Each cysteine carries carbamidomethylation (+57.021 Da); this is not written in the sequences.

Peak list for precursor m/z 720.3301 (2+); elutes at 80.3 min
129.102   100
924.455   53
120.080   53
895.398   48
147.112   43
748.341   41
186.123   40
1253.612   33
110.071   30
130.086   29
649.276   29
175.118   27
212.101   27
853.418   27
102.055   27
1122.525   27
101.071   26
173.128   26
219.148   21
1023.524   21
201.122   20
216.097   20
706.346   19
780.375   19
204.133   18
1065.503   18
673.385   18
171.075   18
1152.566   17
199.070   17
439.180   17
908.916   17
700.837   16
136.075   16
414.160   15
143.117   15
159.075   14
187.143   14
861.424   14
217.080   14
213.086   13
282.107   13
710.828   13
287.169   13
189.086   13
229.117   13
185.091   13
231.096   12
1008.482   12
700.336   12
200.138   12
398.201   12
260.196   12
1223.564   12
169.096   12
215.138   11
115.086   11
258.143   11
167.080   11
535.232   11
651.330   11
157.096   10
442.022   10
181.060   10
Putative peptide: ESTGGIDEEDFIK
Conf.: secure
Mods: none
Chemical formula: C61H94N14O26
Precursor error: -0.5 ppm
Matched intensity: 36%
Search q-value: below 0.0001
Taxon: Sparus aurata
Interpreted peaks:
129.102   100 <y1-18>
924.455   53 <?>
120.080   53 <immonium F>
895.398   48 <y7>
147.112   43 <y1>
748.341   41 <?>
186.123   40 <?>
1253.612   33 <?>
110.071   30 <?>
130.086   29 <y1-17>
649.276   29 <?>
175.118   27 <?>
212.101   27 <?>
853.418   27 <?>
102.055   27 <a1>
1122.525   27 <y10>
101.071   26 <?>
173.128   26 <?>
219.148   21 <?>
1023.524   21 <?>
201.122   20 <?>
216.097   20 <int TGG>
706.346   19 <?>
780.375   19 <y6>
204.133   18 <?>
1065.503   18 <y9>
673.385   18 <?>
171.075   18 <?>
1152.566   17 <?>
199.070   17 <b2-18>
439.180   17 <?>
908.916   17 <?>
700.837   16 <?>
136.075   16 <?>
414.160   15 <b5-18>
143.117   15 <?>
159.075   14 <?>
187.143   14 <?>
861.424   14 <?>
217.080   14 <b2>
213.086   13 <?>
282.107   13 <?>
710.828   13 <?>
287.169   13 <?>
189.086   13 <a2>
229.117   13 <?>
185.091   13 <?>
231.096   12 <?>
1008.482   12 <y8>
700.336   12 <?>
200.138   12 <?>
398.201   12 <?>
260.196   12 <y2>
1223.564   12 <y11>
169.096   12 <?>
215.138   11 <?>
115.086   11 <?>
258.143   11 <?>
167.080   11 <?>
535.232   11 <?>
651.330   11 <y5>
157.096   10 <?>
442.022   10 <?>
181.060   10 <?>

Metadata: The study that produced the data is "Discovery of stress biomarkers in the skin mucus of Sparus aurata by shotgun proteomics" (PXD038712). The sample was obtained from Sparus aurata. The sample: material: skin mucus; treatment: repeated net-handling. Enzymatic digestion was performed using trypsin. The measurements were made on Q Exactive.